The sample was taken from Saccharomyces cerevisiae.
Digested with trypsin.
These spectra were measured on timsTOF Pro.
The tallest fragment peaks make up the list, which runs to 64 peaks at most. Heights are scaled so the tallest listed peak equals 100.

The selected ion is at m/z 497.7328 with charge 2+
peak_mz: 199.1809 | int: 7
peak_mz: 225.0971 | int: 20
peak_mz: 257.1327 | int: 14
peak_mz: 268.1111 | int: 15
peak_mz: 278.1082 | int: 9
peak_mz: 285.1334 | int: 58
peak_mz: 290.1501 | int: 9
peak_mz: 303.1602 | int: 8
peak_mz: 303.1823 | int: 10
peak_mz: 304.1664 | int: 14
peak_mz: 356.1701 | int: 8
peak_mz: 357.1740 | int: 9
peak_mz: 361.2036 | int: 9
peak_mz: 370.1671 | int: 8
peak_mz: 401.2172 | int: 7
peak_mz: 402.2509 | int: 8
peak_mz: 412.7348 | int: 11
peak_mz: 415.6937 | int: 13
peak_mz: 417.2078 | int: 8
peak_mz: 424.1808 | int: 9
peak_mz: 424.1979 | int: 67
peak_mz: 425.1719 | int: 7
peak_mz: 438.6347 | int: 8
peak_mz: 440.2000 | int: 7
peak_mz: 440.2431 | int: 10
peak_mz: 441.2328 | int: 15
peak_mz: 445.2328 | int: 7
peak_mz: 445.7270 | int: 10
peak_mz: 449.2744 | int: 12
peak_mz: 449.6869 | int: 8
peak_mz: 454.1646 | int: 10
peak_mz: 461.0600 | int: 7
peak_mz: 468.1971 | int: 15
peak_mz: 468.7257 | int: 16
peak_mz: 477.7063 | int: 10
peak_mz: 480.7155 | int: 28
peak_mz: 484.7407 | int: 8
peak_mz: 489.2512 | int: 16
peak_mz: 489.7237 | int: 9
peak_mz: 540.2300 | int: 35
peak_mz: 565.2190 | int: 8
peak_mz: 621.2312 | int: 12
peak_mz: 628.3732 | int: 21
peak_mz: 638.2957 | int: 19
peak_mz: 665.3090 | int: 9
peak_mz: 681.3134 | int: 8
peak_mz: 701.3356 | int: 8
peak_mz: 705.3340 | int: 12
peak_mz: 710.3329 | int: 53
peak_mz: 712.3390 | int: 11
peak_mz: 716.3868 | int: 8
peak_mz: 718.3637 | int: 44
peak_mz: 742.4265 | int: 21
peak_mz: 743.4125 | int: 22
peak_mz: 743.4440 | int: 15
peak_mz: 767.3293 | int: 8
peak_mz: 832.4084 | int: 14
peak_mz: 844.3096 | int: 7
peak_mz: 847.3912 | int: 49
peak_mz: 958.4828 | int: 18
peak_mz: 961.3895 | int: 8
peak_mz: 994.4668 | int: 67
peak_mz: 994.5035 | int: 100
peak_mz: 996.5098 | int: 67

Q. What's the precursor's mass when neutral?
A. It is 993.451 Da, since (m/z − 1.00728) × 2 gives that value.

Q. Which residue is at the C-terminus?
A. Lysine (K)

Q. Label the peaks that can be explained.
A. 540.2300 = y4 | 710.3329 = y6 | 847.3912 = y7 | 424.1979 = y7++ | 285.1334 = b2 | 356.1701 = b3

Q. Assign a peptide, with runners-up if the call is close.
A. FHAVDYDK, probability 95%